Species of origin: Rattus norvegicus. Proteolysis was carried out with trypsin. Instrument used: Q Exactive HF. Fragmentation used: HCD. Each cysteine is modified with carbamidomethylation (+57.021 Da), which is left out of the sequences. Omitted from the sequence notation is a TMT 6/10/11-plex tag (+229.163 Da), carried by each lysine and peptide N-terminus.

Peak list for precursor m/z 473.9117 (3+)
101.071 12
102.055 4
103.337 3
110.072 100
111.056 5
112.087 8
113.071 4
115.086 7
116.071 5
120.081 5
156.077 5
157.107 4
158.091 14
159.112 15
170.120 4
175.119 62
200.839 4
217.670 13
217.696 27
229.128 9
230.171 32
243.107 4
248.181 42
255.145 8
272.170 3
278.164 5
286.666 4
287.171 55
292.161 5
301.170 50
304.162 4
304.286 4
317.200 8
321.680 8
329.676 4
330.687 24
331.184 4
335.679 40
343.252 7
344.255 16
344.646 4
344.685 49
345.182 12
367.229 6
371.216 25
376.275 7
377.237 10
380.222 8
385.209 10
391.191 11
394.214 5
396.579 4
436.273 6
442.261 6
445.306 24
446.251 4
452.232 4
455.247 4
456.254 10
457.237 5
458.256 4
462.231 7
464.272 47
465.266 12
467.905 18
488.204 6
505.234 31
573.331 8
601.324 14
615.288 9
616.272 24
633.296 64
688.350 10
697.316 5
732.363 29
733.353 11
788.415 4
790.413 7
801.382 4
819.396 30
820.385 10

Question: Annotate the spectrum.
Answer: 175.119 y1 | 304.162 y2 | 391.191 y3 | 505.234 y4 | 633.296 y5 | 732.363 y6 | 819.396 y7 | 377.237 b1 | 464.272 b2 | 601.324 b3 | 301.170 b3^2 | 688.350 b4 | 344.685 b4^2 | 394.214 b5^2 | 458.256 b6^2 | 157.107 y1-18 | 158.091 y1-17 | 488.204 y4-17 | 615.288 y5-18 | 616.272 y5-17 | 801.382 y7-18 | 292.161 b3-18^2 | 335.679 b4-18^2 | 385.209 b5-18^2 | 436.273 a2 | 573.331 a3 | 467.905 precursor-18^3 | 243.107 int QN | 101.071 imm Q | 102.055 imm E | 110.072 imm H | 112.087 imm R-17 | 120.081 imm F | 230.171 tag ion

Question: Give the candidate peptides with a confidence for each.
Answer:
1. FSHSVQNSER | 99%

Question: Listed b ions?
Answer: b1, b2, b3, b4, b5 and b6.

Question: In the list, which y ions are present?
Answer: y1, y2, y3, y4, y5, y6 and y7.

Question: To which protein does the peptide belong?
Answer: AVL9 cell migration associated (Avl9, A0ABK0LC07), residues 580 to 589.

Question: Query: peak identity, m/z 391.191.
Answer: Identity of m/z 391.191: y3 - the last 3 residues (SER), charge 1+.